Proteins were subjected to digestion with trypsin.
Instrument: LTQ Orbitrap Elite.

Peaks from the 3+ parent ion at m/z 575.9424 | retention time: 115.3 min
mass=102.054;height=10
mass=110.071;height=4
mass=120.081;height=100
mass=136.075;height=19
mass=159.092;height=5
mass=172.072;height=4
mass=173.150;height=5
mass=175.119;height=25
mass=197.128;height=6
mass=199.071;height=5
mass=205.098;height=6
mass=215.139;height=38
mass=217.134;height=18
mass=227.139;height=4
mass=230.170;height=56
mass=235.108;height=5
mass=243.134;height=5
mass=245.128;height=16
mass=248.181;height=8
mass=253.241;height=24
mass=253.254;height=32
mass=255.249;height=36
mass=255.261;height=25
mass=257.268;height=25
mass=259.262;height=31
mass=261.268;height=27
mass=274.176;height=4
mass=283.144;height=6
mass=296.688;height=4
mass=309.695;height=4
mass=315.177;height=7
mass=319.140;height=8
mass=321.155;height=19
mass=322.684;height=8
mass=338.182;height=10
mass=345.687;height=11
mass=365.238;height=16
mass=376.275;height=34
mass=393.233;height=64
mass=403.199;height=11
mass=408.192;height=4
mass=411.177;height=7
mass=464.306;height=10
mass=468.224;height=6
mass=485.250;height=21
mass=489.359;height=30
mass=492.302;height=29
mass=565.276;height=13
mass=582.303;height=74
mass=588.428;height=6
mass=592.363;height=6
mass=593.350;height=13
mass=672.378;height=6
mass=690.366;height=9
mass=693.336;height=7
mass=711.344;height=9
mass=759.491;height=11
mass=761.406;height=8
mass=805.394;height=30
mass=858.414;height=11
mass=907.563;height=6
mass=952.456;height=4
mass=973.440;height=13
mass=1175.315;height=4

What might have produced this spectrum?
(tmt)-YVM(ox)NDFEPFYR
Probability correct: 99%

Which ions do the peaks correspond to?
102.05	Imm-E
120.08	Imm-F
136.08	Imm-Y
175.12	y1
217.13	internal PF-CO
230.17	intact tag
245.13	internal PF
283.14	y4-NH3++
321.16	y2-NH3
338.18	y2
365.24	a1
393.23	b1
408.19	internal PFY
464.31	a2
468.22	y3-NH3
485.25	y3
492.30	b2
565.28	y4-NH3
582.30	y4
693.34	y5-H2O
711.34	y5
858.41	y6
973.44	y7

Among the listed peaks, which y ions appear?
y1, y2, y3, y4, y5, y6 and y7.

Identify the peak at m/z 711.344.
Peak at m/z 711.344, assigned y5: the last 5 residues (EPFYR), charge 1+.